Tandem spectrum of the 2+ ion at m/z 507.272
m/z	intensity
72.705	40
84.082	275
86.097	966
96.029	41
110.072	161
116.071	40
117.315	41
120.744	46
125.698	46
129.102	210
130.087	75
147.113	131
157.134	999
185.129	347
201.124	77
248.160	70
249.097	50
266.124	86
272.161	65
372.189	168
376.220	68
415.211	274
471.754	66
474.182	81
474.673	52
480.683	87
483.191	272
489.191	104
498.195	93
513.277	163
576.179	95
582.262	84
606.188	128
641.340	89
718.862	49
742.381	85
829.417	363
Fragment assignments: 147.113 -> y1 +K, 248.160 -> y2 +T, 376.220 -> y3 +Q, 513.277 -> y4 +H, 641.340 -> y5 +Q, 742.381 -> y6 +T, 829.417 -> y7 +S, 415.211 -> y7++, 471.754 -> y8++ +L, 185.129 -> b2 +AL, 272.161 -> b3 +S, 129.102 -> y1-H2O, 130.087 -> y1-NH3, 157.134 -> a2, 201.124 -> internal LS, 266.124 -> internal QH, 84.082 -> imm(K-NH3), 86.097 -> imm(L/I), 110.072 -> imm(H)
Leading candidate: ALSTQHQTK
Assignment confidence: confident
Calculated monoisotopic mass: 1012.5302 Da; Precursor neutral mass: 1012.529 Da

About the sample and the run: Digestion protease: trypsin. The technique used to fragment the peptides was HCD.